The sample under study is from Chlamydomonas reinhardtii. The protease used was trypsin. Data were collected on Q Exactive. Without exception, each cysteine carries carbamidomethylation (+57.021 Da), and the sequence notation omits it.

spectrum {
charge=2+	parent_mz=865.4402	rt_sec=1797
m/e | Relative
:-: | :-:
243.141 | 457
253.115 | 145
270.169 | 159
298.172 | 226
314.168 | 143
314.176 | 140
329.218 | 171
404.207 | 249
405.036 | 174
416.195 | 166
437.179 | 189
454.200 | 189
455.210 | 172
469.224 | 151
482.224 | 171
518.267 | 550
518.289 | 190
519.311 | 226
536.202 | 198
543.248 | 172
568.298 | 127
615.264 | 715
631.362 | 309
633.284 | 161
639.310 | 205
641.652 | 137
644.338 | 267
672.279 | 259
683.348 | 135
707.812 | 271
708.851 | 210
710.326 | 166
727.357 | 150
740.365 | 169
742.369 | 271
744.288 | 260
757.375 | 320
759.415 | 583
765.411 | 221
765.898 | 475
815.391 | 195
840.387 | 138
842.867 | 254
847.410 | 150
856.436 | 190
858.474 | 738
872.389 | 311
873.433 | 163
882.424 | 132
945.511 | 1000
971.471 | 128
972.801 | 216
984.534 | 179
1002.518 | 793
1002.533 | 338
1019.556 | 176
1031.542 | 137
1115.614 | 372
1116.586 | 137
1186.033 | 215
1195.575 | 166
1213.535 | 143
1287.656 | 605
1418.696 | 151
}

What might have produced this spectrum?
AELEGDIGSVQIGSQAR (confidence 0.99)

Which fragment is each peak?
* 518.27 = y5+
* 631.36 = y6+
* 759.42 = y7+
* 858.47 = y8+
* 945.51 = y9+
* 1002.53 = y10+
* 1115.61 = y11+
* 1287.66 = y13+
* 644.34 = y13++
* 708.85 = y14++
* 765.41 = y15++
* 314.17 = b3+
* 615.26 = b6+
* 872.39 = b9+
* 971.47 = b10+
* 984.53 = y10-H2O+
* 482.22 = b5-H2O+
* 710.33 = b7-H2O+
* 1195.58 = b12-NH3+
* 856.44 = p-H2O++

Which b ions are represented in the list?
b3, b6, b9 and b10.

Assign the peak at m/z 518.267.
m/z 518.267: y5+, the last 5 residues (GSQAR), charge 1+.

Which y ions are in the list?
y5, y6, y7, y8, y9, y10, y11, y13, y14 and y15.

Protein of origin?
Uncharacterized protein (CHLRE_07g314650v5, A8I670), residues 208 to 224 (shared; other genes: 2).